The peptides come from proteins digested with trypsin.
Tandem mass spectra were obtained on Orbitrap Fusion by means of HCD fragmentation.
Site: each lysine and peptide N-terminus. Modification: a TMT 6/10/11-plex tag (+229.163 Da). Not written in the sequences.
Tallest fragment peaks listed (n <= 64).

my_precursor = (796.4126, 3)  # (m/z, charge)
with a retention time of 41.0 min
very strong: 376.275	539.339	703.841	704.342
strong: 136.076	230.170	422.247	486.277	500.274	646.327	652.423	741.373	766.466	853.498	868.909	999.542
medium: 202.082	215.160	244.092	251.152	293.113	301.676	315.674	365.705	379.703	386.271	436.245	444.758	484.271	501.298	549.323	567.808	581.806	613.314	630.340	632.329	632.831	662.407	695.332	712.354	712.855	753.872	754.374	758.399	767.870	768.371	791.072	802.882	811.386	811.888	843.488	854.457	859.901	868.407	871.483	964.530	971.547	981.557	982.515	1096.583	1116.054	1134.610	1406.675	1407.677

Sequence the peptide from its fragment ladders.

The precursor ion at m/z 796.4126 carries charge 3+, so its neutral mass is 2386.216 Da.

Reading the y ions from the C-terminus, with water plus a proton (19.018) as the start:
y1 376.275: +357.257 = K(+229.16)
y2 539.339: +163.064 = Y
y3 652.423: +113.084 = L/I
y4 766.466: +114.043 = N
y5 853.498: +87.032 = S
y6 981.557: +128.059 = Q
y7 1096.583: +115.026 = D
MH+ minus the last y ion: 1290.64 = unidentified residues

For the b series, read from the N-terminus and start from a proton (1.007):
b1 386.271: +385.264 = R with the terminal +229.16
b2 501.298: +115.027 = D
b3 630.340: +129.042 = E
b4 758.399: +128.059 = Q
b5 871.483: +113.084 = L/I
b6 999.542: +128.059 = Q
b? 1406.675: +407.133 = unidentified residues

b 999.542 plus y 1096.583 differs from the neutral mass plus two protons by 292.11 = a mass that would fit E + Y

Result: RDEQLQ<292.11>DQSNLYK, incomplete where a mass is shown. L is written for L/I.

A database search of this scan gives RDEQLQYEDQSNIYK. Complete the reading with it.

YE weighs 292.106, for the gap of 292.11.
The whole peptide comes to 2386.217 Da, against 2386.216 measured.

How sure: very high, 99%
Assigned peaks: imm(Y) = 136.076 | int. SN = 202.082 | cleaved tag = 230.170 | int. DQ = 244.092 | b2 2+ = 251.152 | int. YE = 293.113 | b3 2+ = 315.674 | y1 = 376.275 | b4 2+ = 379.703 | b1 = 386.271 | b5 2+ = 436.245 | b2-NH3 = 484.271 | b6 2+ = 500.274 | b2 = 501.298 | y2 = 539.339 | b7 2+ = 581.806 | y8 2+ = 613.314 | b3 = 630.340 | b8 2+ = 646.327 | y3 = 652.423 | b9-NH3 2+ = 695.332 | b9 2+ = 703.841 | b9 2+ M+1 = 704.342 | b4-NH3 = 741.373 | b4 = 758.399 | y4 = 766.466 | b10 2+ = 767.870 | b10 2+ M+1 = 768.371 | b11 2+ = 811.386 | b11 2+ M+1 = 811.888 | a5 = 843.488 | y5 = 853.498 | b5-NH3 = 854.457 | b12-NH3 2+ = 859.901 | b12 2+ = 868.407 | b12 2+ M+1 = 868.909 | b5 = 871.483 | y6-NH3 = 964.530 | a6 = 971.547 | y6 = 981.557 | b6-NH3 = 982.515 | b6 = 999.542 | y7 = 1096.583 | b9 = 1406.675 | b9 M+1 = 1407.677